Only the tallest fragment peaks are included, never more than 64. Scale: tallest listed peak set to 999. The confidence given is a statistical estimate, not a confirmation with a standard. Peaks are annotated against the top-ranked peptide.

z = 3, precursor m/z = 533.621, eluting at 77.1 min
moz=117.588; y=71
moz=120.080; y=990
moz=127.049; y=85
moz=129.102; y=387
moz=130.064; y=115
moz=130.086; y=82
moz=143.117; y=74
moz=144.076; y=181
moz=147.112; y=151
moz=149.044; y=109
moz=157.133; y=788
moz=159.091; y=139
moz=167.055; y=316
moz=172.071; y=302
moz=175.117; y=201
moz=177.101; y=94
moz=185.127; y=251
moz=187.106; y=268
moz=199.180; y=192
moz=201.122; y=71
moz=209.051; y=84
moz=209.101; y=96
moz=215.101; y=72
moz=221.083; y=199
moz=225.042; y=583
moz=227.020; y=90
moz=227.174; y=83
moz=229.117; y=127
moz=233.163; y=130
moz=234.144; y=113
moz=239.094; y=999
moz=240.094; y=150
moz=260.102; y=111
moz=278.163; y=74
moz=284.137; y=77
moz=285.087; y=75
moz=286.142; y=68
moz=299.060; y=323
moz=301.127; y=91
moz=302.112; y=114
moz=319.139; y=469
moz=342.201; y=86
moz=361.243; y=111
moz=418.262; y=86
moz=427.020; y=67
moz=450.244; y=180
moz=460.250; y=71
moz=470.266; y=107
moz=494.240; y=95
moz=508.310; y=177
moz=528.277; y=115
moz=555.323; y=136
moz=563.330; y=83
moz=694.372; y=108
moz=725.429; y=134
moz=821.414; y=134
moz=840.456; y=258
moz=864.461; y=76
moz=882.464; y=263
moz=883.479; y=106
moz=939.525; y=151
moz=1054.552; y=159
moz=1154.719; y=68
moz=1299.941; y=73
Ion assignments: 120.080 immonium F, 129.102 y1-H2O, 130.086 y1-NH3, 144.076 a2, 147.112 y1, 172.071 b2, 201.122 y4-NH3²⁺, 234.144 y2, 278.163 y5²⁺, 286.142 int. DGL, 301.127 b3-H2O, 302.112 b3-NH3, 319.139 b3, 342.201 int. LLD, 418.262 y4, 470.266 y9²⁺, 528.277 b5-NH3, 555.323 y5, 725.429 y7, 840.456 y8, 939.525 y9, 1054.552 y10
Peptide: NGFLLDVDGLHALSK (prob. 0.99)
Mods: none | Chemical formula: C72H115N19O22 | Intensity explained: 37% | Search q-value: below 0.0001 | Source protein: DNA polymerase I (polA, A0A0K2GIU7) | Stretches of unproven order: N1-G2, G9-L10, A12-L13

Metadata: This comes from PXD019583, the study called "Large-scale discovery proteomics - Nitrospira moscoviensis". Sample: Nitrospira moscoviensis. Sample details: run type: fraction series; strain: M-1; genome: NZ_CP011801.1; material: cells; medium: NOB mineral salts medium with nitrite; setting: membrane bioreactor, steady state; extract: soluble protein fraction, high pH reversed-phase fractionated; fraction: high pH fraction 8. Enzyme used for proteolysis: trypsin. Analysis was carried out on Q Exactive.